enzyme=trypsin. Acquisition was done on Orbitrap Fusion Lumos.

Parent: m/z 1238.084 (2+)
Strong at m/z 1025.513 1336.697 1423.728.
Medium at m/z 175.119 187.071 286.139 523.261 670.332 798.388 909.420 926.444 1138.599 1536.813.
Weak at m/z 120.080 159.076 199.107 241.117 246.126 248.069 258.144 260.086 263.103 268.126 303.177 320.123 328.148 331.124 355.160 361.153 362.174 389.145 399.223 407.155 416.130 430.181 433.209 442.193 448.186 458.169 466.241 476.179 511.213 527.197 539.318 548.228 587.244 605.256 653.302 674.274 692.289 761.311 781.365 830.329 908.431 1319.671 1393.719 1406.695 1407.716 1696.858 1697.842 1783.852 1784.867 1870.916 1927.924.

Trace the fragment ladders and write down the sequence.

The precursor appears at m/z 1238.084 with charge 2+; its neutral mass is 2474.153 Da.

Reading from the C-terminal end, the y series starts at water plus a proton (19.018):
y1 175.119: +156.101 = R
y2 303.177: +128.058 = Q
y3 466.241: +163.064 = Y
y4 523.261: +57.020 = G
y5 670.332: +147.071 = F
y6 798.388: +128.056 = Q
y7 926.444: +128.056 = Q
y8 1025.513: +99.069 = V
y9 1138.599: +113.086 = L/I
y11 1336.697: +198.098 = perhaps P + T (order unknown)
y12 1423.728: +87.031 = S
y13 1536.813: +113.085 = L/I
y14 1696.858: +160.045 = C(+57.02)
y16 1870.916: +174.058 = maybe S + S
y17 1927.924: +57.008 = G
Beyond the last y ion, up to the whole peptide (MH+): 547.24 = residues not identified by this step

b ladder (N-terminus first), start = proton (1.007):
b? 187.071: +186.064 = perhaps W, or A + D, or E + G (order unknown)
b? 286.139: +99.068 = V
b? 433.209: +147.070 = F
b? 548.228: +115.019 = D
b? 605.256: +57.028 = G
b? 692.289: +87.033 = S

Across the two ladders, b 692.289 to the complement of y 1696.858: 87.02 = S

Sequence with mass gaps: <186.064>VFDGSSC(cam)LS<198.098>LVQQFGYQR. L is written for L/I.

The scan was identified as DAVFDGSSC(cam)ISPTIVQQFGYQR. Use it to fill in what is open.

DA accounts for the 186.064 gap (calc. 186.064).
PT accounts for the 198.098 gap (calc. 198.100).
The whole peptide comes to 2474.154 Da, against 2474.153 measured.

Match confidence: 99%
Explained peaks: y11 at 1336.697 | y12 at 1423.728 | y8 at 1025.513 | y7 at 926.444 | b3 at 286.139 | y13 at 1536.813 | y4 at 523.261 | y5 at 670.332 | b2 at 187.071 | y6 at 798.388 | y9 at 1138.599 | y1 at 175.119 | y7-NH3 at 909.420 | y2 at 303.177 | imm(F) at 120.080 | y11-NH3 at 1319.671 | b7 at 692.289 | y3 at 466.241 | a2 at 159.076 | FDG internal at 320.123 | SC(cam)I internal at 361.153 | b7-H2O at 674.274 | y14 at 1696.858 | y17 at 1927.924 | b3-H2O at 268.126 | FD internal at 263.103 | y12-NH3 at 1406.695 | b6-H2O at 587.244 | b6 at 605.256 | SC(cam) internal at 248.069 | y6-NH3 at 781.365 | y16 at 1870.916 | FDGS internal at 407.155 | b4 at 433.209 | y5-NH3 at 653.302 | a3 at 258.144 | b8-H2O at 761.311 | SSC(cam)I internal at 448.186 | b5 at 548.228 | PTIVQ internal at 539.318 | ISPT internal at 399.223 | DGS internal at 260.086 | PT internal at 199.107